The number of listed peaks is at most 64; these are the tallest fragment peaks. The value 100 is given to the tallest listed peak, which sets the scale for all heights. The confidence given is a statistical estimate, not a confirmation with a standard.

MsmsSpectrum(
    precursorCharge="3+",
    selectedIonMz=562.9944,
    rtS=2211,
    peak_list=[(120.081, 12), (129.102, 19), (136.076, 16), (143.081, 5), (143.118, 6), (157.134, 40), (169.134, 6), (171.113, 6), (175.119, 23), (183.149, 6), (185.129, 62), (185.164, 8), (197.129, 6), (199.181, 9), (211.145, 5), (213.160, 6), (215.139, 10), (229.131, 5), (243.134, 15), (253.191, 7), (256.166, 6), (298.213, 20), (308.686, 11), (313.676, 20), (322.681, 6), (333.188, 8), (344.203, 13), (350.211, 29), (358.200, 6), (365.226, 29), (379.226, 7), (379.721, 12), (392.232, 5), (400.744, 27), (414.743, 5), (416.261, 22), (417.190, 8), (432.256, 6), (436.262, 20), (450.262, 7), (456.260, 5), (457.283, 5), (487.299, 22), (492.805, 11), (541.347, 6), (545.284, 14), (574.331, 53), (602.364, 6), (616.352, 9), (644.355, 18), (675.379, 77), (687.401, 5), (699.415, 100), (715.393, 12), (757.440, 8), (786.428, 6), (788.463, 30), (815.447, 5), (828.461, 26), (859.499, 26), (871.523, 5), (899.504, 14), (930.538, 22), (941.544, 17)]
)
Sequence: RMEKVIAALTSAGIAR (99%)
Formula: C72H131N23O21S | Calculated monoisotopic mass: 1685.9611 Da | Explained intensity: 37% | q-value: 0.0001 | Neutral mass: 1685.961 Da | Order not shown by the fragments: R1-E3, G13-A15
What each peak is: 675.379 -> y7; 574.331 -> y6; 788.463 -> y8; 859.499 -> y9; 175.119 -> y1; 416.261 -> y4; 487.299 -> y5; 930.538 -> y10; 313.676 -> b5-18^2; 644.355 -> b5; 545.284 -> b4; 417.190 -> b3; 757.440 -> b6; 379.226 -> b6^2; 450.262 -> b8^2; 256.166 -> IAA internal; 322.681 -> b5^2; 229.131 -> y2-17; 414.743 -> b7^2

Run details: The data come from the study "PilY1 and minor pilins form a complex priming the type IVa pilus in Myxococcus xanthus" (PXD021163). The material is from Myxococcus xanthus DK 1622. Sample details: strain: DK1622 derivative. The enzyme used for digestion was trypsin. MS used: Q Exactive.